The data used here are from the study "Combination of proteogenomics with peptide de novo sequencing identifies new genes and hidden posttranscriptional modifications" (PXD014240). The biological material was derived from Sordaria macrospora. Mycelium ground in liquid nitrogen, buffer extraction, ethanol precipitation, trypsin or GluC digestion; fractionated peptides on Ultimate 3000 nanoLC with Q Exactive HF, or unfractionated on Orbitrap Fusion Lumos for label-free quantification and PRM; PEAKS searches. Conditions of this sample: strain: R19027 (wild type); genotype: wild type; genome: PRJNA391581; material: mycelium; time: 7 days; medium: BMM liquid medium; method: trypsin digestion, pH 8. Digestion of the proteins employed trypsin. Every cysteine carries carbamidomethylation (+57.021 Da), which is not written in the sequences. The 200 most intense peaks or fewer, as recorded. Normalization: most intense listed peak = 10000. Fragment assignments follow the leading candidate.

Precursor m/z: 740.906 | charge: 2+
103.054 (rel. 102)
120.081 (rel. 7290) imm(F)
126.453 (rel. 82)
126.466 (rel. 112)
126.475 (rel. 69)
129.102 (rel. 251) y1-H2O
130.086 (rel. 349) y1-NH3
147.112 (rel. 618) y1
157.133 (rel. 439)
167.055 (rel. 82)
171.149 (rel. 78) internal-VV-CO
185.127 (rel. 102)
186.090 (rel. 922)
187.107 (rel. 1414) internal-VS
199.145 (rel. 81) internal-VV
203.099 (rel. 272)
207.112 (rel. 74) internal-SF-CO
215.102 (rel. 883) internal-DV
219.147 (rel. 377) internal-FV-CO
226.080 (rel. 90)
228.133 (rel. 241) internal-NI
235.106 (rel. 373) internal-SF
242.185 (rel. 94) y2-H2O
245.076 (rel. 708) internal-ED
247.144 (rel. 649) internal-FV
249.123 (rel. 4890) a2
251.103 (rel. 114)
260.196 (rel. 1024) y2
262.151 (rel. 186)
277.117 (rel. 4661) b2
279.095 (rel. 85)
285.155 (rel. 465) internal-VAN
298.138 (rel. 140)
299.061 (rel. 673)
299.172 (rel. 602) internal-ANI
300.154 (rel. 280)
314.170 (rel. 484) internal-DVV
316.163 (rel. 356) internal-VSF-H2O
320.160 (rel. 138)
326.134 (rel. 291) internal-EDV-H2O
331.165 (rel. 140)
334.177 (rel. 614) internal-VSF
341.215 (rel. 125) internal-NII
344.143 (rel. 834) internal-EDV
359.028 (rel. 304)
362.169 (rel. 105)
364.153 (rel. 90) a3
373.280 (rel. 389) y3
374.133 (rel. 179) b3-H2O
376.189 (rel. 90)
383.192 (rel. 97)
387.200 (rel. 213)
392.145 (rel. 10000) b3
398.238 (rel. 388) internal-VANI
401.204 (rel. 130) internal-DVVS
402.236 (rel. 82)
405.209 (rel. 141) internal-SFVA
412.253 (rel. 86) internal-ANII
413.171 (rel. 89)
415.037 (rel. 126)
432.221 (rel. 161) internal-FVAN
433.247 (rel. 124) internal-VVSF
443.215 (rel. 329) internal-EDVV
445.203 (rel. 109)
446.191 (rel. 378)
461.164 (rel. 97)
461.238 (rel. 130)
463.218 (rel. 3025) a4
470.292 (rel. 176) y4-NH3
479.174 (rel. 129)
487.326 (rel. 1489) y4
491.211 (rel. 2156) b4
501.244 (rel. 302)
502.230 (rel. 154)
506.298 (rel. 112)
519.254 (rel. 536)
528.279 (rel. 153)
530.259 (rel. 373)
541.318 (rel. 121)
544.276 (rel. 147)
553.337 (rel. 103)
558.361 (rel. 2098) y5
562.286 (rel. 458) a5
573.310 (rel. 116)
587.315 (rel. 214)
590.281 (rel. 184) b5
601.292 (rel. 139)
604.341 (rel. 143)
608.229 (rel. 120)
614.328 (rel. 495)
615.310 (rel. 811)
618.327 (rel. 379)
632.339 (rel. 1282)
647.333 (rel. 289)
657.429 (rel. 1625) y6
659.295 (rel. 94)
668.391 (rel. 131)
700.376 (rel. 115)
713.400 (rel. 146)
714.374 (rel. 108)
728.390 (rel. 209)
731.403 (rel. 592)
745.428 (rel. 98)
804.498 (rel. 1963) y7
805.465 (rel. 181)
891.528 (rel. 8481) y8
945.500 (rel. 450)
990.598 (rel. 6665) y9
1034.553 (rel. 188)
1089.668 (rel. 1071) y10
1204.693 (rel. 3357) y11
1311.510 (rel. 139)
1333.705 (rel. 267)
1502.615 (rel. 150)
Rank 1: FEDVVSFVANIIK
P(correct): 99%
PTMs: none; Chemical formula: C70H109N15O20; Intensity explained: 83%; Source protein: Uncharacterized protein (SMACR_03939, A0A8S9A350); Protein positions: 121-133; Stretches of unproven order: F1-E2